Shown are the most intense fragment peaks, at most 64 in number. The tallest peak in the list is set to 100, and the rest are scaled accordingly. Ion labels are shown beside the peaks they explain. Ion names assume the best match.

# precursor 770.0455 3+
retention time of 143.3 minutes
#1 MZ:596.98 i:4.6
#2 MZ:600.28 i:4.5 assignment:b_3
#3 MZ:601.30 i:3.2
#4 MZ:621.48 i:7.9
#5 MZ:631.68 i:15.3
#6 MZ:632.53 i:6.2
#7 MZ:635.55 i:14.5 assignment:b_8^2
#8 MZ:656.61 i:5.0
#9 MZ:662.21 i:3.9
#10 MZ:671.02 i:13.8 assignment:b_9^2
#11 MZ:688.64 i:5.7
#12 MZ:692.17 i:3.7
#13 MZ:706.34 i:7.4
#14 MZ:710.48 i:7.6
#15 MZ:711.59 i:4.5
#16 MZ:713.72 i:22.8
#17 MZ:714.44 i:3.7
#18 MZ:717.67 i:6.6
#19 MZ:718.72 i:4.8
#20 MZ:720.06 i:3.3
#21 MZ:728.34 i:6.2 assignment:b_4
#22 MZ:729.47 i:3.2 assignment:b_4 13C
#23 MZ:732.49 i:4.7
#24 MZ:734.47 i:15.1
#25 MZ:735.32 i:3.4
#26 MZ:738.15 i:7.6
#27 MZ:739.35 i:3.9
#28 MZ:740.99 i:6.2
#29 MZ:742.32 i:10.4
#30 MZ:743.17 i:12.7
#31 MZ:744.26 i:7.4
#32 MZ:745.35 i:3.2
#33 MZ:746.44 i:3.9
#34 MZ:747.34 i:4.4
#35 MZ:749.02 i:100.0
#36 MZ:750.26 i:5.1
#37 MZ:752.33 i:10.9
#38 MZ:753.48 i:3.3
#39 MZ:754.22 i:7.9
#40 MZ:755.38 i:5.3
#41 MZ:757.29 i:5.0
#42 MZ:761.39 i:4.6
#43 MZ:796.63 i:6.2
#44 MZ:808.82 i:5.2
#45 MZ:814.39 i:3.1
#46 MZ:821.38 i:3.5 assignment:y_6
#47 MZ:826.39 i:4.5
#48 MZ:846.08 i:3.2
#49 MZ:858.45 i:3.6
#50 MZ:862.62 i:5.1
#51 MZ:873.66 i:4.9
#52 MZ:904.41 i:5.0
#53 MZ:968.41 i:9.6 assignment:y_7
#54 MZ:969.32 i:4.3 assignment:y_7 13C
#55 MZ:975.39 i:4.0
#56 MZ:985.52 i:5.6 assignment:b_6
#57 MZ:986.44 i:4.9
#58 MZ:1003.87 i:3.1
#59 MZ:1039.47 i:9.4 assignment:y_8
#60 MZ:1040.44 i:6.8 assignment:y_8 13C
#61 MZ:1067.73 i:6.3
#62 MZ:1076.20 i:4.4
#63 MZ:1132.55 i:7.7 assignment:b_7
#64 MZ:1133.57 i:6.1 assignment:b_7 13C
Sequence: [+229.1629]-QLEQEQFHAFEEM[+15.9949]IQR
Conf.: confident, 99%
Mods: a TMT 6/10/11-plex tag on the N-terminus and oxidation on M13
Explained intensity: 19%
Protein's organism: Mus musculus
Observed mass: 2307.115 Da
Order not fixed by the main ion series: Q1-E3, E5-Q6, E11-R16

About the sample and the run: The origin of the sample is Mus musculus. The proteins had been digested by trypsin. Fragment spectra were generated by CID and measured on Orbitrap Fusion Lumos. Fragments were measured at unit resolution, so match them within 0.5 m/z.